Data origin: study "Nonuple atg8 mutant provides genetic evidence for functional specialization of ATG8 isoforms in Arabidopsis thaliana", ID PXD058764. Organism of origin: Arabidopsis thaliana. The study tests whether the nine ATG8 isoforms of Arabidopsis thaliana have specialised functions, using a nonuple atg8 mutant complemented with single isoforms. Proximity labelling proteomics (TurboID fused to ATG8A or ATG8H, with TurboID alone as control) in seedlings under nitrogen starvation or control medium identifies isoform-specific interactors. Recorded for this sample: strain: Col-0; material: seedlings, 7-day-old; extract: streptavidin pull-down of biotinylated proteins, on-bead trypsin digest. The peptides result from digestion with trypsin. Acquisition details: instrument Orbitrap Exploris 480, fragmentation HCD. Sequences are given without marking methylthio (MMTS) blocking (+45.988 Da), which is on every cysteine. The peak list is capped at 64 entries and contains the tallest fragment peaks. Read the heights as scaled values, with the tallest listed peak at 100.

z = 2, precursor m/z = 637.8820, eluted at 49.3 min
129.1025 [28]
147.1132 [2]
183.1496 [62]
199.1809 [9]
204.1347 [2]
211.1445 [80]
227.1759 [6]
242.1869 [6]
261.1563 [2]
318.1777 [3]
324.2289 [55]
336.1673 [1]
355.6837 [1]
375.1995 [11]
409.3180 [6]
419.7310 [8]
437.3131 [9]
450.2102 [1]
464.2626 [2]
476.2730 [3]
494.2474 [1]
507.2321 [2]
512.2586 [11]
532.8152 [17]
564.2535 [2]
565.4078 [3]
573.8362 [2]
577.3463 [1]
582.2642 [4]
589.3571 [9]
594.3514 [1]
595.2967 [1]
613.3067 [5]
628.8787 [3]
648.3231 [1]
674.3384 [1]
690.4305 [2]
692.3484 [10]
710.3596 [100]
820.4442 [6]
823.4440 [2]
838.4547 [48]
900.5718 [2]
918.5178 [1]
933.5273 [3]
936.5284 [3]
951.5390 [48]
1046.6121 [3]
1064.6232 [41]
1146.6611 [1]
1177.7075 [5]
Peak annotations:
* 147.1132 = y(1)+ +K
* 204.1347 = y(2)+ +G
* 261.1563 = y(3)+ +G
* 318.1777 = y(4)+ +G
* 375.1995 = y(5)+ +G
* 512.2586 = y(6)+ +H
* 613.3067 = y(7)+ +T
* 710.3596 = y(8)+ +P
* 355.6837 = y(8)++
* 838.4547 = y(9)+ +K
* 419.7310 = y(9)++
* 951.5390 = y(10)+ +I
* 476.2730 = y(10)++
* 1064.6232 = y(11)+ +I
* 532.8152 = y(11)++
* 1177.7075 = y(12)+ +I
* 589.3571 = y(12)++
* 211.1445 = b(2)+ +PI
* 324.2289 = b(3)+ +I
* 437.3131 = b(4)+ +I
* 565.4078 = b(5)+ +K
* 900.5718 = b(8)+ +PTH
* 129.1025 = y(1)-H2O+
* 595.2967 = y(7)-H2O+
* 692.3484 = y(8)-H2O+
* 820.4442 = y(9)-H2O+
* 933.5273 = y(10)-H2O+
* 1046.6121 = y(11)-H2O+
* 183.1496 = a(2)+
* 409.3180 = a(4)+
* 628.8787 = prec-H2O++
* 199.1809 = internal-II-CO
* 227.1759 = internal-II
* 242.1869 = internal-IK
* 336.1673 = internal-PTH
* 450.2102 = internal-PTHGG
* 464.2626 = internal-KPTH
* 507.2321 = internal-PTHGGG
ID: PIIIKPTHGGGGK
Posterior probability: 0.99
Modifications: none
Molecular formula: C58H99N17O15
Theoretical neutral mass: 1273.7507 Da
Mass error: -0.9 ppm
Share of listed intensity explained: 96%
Observed mass: 1273.749 Da